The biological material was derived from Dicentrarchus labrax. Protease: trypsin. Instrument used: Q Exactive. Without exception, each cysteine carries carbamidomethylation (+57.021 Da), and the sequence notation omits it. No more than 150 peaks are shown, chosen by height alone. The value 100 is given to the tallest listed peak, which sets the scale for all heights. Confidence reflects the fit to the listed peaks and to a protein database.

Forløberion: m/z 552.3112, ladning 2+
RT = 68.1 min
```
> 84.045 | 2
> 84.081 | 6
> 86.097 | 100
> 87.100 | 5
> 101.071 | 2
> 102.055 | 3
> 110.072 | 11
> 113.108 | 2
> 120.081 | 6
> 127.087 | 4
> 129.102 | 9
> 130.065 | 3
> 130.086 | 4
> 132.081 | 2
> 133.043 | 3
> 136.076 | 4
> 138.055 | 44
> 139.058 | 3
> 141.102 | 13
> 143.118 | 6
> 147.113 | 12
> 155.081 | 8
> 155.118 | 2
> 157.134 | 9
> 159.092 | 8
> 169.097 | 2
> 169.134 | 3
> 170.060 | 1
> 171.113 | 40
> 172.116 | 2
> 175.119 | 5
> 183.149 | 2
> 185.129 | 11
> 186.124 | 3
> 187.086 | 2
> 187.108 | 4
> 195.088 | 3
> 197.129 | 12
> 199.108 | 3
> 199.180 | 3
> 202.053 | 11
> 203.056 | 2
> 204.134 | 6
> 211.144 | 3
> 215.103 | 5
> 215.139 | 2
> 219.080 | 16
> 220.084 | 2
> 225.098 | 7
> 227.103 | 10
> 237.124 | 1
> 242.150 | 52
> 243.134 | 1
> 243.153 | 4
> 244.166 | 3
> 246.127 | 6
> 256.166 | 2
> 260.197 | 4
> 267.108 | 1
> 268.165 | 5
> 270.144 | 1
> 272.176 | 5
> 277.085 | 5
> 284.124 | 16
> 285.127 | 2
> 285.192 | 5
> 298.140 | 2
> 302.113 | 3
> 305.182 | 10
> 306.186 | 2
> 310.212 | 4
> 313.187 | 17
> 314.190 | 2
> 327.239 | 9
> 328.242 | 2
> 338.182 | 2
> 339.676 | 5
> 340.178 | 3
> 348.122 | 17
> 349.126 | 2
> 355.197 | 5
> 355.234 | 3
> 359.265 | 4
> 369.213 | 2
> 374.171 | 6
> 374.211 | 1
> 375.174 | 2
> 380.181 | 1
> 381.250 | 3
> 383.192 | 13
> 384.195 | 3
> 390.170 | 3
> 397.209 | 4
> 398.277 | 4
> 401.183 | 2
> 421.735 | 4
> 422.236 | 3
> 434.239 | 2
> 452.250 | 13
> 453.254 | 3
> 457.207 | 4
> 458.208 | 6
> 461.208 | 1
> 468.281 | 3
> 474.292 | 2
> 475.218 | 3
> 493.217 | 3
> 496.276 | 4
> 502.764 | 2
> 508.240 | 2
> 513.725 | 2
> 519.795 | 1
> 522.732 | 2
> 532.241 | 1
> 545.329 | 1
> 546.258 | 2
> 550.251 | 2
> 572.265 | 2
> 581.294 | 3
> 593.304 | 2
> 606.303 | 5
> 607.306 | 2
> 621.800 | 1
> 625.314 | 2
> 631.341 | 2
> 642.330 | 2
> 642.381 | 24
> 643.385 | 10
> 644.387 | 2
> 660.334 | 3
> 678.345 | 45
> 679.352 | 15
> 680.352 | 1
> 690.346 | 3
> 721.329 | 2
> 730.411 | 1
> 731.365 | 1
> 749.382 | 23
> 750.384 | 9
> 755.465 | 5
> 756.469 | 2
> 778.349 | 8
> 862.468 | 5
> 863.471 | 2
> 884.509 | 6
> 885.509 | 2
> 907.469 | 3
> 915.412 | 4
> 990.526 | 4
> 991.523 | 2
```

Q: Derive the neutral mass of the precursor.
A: With 1.00728 as the proton mass, (m/z − 1.00728) × 2 = 1102.608 Da.

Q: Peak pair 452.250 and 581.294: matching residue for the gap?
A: A residue mass of 129.043, that of glutamate (E), matches the observed gap of 129.044.

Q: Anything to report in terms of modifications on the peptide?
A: Modifications to report: none.

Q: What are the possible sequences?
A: LGALAPEFTGK, probability 99%

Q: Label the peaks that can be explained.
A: 147.11 y1, 204.13 y2, 305.18 y3, 452.25 y4, 581.29 y5, 678.35 y6, 339.68 y6 2+, 749.38 y7, 862.47 y8, 990.53 y10, 171.11 b2, 242.15 b3, 355.23 b4, 129.10 y1-H2O, 130.09 y1-NH3, 186.12 y2-H2O, 187.11 y2-NH3, 434.24 y4-H2O, 660.33 y6-H2O, 731.37 y7-H2O, 143.12 a2, 327.24 a4, 141.10 AP-CO internal, 157.13 AL-CO internal, 169.10 AP internal, 185.13 AL internal, 199.11 PE-CO internal, 227.10 PE internal, 256.17 ALA internal, 298.14 APE internal, 313.19 GALA internal, 374.17 PEF internal, 475.22 PEFT internal, 532.24 PEFTG internal, 84.05 imm E-H2O, 84.08 imm K-NH3, 86.10 imm L/I, 102.06 imm E, 120.08 imm F, 87.10 imm L/I isotope, 172.12 b2 isotope, 243.15 b3 isotope, 306.19 y3 isotope, 314.19 GALA internal isotope, 328.24 a4 isotope, 340.18 y6 2+ isotope, 375.17 PEF internal isotope, 453.25 y4 isotope, 679.35 y6 isotope, 680.35 y6 2nd isotope, 750.38 y7 isotope, 863.47 y8 isotope, 991.52 y10 isotope
Probable second peptide in the scan: AM[+15.9949]ELPADVIK [z=2] - 219.08 b2, 260.20 y2, 348.12 b3, 359.27 y3, 461.21 b4, 474.29 y4, 545.33 y5, 642.38 y6, 755.47 y7, 884.51 y8